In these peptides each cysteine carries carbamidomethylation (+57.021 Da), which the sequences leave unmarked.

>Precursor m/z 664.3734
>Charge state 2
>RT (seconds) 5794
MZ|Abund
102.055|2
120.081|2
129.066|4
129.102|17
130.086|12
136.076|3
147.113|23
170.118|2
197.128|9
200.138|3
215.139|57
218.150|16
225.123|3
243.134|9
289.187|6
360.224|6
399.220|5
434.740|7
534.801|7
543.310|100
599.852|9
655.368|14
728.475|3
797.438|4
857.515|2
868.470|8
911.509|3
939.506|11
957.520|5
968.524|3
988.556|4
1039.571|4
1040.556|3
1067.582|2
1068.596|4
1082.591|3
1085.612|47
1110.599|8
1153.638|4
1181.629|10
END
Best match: EIPMERVIAAAK (99%)
Modified residues: none
Molecular formula: C58H102N16O17S
Calculated mass: 1326.7330 Da
Explained intensity: 83%
Bonds covered: 9 of 11
Protein: Bile salt export pump (ABCB11, O95342)
Organism: Homo sapiens
Neutral mass: 1326.732 Da
Annotated peaks:
ion	m/z
a1	102.055
y1-H2O	129.102
y1-NH3	130.086
y1	147.113
y2-H2O	200.138
a2	215.139
y2	218.150
b2-H2O	225.123
b2	243.134
y3	289.187
y4	360.224
y10-NH3++	534.801
y10++	543.310
y11++	599.852
precursor-H2O++	655.368
y7	728.475
y8	857.515
b8	968.524
y9	988.556
y10-NH3	1068.596
y10	1085.612
b10	1110.599
a11	1153.638
b11	1181.629

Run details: Species of origin: Homo sapiens. Conditions of this sample: method: Q Exactive, LC-MS/MS. The protein sample was treated with trypsin for digestion. Spectra were acquired by HCD fragmentation.